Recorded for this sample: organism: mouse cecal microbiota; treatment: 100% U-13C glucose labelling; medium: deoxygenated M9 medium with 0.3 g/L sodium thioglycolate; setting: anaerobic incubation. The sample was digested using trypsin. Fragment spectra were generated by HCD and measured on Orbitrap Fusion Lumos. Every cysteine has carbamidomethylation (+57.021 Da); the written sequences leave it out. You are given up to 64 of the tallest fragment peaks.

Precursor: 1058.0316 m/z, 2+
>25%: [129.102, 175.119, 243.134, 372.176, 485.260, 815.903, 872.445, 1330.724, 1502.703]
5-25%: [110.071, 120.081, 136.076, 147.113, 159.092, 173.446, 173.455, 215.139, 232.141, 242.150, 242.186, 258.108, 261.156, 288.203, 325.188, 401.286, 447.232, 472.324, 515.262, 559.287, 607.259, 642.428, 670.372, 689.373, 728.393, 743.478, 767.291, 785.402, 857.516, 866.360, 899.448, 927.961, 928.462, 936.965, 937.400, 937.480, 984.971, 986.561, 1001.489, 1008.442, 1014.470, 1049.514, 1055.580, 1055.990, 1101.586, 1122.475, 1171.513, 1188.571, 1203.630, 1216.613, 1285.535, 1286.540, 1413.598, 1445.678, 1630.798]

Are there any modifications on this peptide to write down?
No reportable modification.

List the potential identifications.
LEELKGDNDDENTGIAIIR
Certainty: 99%
Other contenders: none close

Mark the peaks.
- 175.119: y(1)
- 288.203: y(2)
- 401.286: y(3)
- 472.324: y(4)
- 642.428: y(6)
- 743.478: y(7)
- 857.516: y(8)
- 986.561: y(9)
- 1101.586: y(10)
- 1216.613: y(11)
- 1445.678: y(13)
- 1502.703: y(14)
- 1630.798: y(15)
- 815.903: y(15)^2
- 872.445: y(16)^2
- 936.965: y(17)^2
- 1001.489: y(18)^2
- 243.134: b(2)
- 372.176: b(3)
- 485.260: b(4)
- 670.372: b(6)
- 785.402: b(7)
- 899.448: b(8)
- 1014.470: b(9)
- 927.961: y(17)-H2O^2
- 928.462: y(17)-NH3^2
- 215.139: a(2)
- 1049.514: precursor-NH3^2
- 242.150: int. GIA
- 242.186: int. LK